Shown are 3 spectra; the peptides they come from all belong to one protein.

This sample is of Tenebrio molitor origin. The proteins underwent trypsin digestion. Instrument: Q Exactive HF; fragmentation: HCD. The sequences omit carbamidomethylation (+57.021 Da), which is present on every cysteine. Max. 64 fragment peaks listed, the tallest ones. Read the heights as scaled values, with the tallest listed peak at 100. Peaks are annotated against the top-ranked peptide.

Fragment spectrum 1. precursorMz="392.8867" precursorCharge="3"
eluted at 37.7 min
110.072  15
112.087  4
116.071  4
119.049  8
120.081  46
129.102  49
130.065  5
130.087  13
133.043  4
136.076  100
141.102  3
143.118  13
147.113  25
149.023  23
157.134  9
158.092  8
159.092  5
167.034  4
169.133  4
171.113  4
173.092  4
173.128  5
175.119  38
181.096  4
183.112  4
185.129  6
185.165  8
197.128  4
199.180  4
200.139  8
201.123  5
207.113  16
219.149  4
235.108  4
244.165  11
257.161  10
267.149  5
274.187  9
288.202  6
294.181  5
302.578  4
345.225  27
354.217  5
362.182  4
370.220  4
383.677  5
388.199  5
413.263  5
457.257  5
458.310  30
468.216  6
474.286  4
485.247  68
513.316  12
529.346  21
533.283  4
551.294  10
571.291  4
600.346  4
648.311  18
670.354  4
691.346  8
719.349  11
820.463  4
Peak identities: immonium R-17 = 112.087, b2-17^2 = 120.081, immonium Y = 136.076, int(AV-28) = 143.118, int(AL-28) = 157.134, y1-17 = 158.092, int(AV) = 171.113, y1 = 175.119, int(AL) = 185.129, int(YA-28) = 207.113, int(YA) = 235.108, y2-17 = 257.161, y2 = 274.187, y3 = 345.225, b3 = 370.220, y4 = 458.310, b4-17 = 468.216, b4 = 485.247, y5 = 529.346, b5 = 648.311, b6 = 719.349
First choice: RVNDYALAVR (firm, 99%)

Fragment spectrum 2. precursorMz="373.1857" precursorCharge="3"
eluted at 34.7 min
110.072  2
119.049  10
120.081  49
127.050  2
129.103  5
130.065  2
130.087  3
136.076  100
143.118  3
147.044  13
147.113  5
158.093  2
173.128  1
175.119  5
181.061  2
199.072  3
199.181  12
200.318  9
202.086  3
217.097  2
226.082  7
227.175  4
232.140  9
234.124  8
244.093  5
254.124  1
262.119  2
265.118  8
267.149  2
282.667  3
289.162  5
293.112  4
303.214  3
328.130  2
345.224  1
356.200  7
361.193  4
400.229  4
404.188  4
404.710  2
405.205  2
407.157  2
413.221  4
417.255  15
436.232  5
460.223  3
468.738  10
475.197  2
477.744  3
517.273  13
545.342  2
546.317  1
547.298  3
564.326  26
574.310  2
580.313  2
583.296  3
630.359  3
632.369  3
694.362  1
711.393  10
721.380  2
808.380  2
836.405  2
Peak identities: immonium F = 120.081, y1-18 = 129.103, y1-17 = 130.087, immonium Y = 136.076, y1 = 147.113, int(EN-18) = 226.082, int(NF-28) = 234.124, int(EN) = 244.093, int(NF) = 262.119, a2 = 265.118, y4^2 = 282.667, b2 = 293.112, y2 = 303.214, y5^2 = 356.200, y3-17 = 400.229, y6-17^2 = 404.710, b3 = 407.157, y6^2 = 413.221, y3 = 417.255, y7-18^2 = 468.738, y7^2 = 477.744, y4-18 = 546.317, y4-17 = 547.298, y4 = 564.326, y5-17 = 694.362, y5 = 711.393
First choice: YENFFNRK (firm, 99%)

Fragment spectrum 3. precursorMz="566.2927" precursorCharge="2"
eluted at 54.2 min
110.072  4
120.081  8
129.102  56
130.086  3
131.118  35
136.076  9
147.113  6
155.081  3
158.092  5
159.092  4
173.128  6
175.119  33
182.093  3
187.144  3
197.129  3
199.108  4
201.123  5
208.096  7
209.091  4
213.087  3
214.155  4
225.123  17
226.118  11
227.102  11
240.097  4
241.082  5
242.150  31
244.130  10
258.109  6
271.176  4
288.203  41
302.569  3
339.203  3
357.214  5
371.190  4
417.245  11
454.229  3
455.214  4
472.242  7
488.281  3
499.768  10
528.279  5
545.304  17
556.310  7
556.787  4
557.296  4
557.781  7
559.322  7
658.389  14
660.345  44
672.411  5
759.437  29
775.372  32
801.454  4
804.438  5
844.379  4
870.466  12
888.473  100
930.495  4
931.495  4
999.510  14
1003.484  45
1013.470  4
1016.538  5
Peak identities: y1-17 = 158.092, immonium W = 159.092, y1 = 175.119, b2-18 = 226.118, b2-17 = 227.102, b2 = 244.130, y2-17 = 271.176, y2 = 288.203, b3-18 = 339.203, b3 = 357.214, y3 = 417.245, b4-18 = 454.229, b4-17 = 455.214, b4 = 472.242, p-17^2 = 557.781, y5 = 660.345, y6 = 775.372, b7 = 844.379, y8 = 1003.484
First choice: KDIDGWEIR (firm, 99%)
Probable second peptide in the scan: LQETLQELR, 2+, precursor 565.31. Ions: b2 = 242.150, b3 = 371.190, y4 = 545.304, y5 = 658.389, y6 = 759.437, y7 = 888.473, y8 = 1016.538

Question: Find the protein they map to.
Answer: Cytochrome c oxidase subunit 5A, mitochondrial (GEV33_004642, A0A8J6LEA4).

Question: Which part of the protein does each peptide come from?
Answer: YENFFNRK (45-52), KDIDGWEIR (52-60), RVNDYALAVR (87-96).

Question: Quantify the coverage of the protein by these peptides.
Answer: 26 out of 151 residues (17%).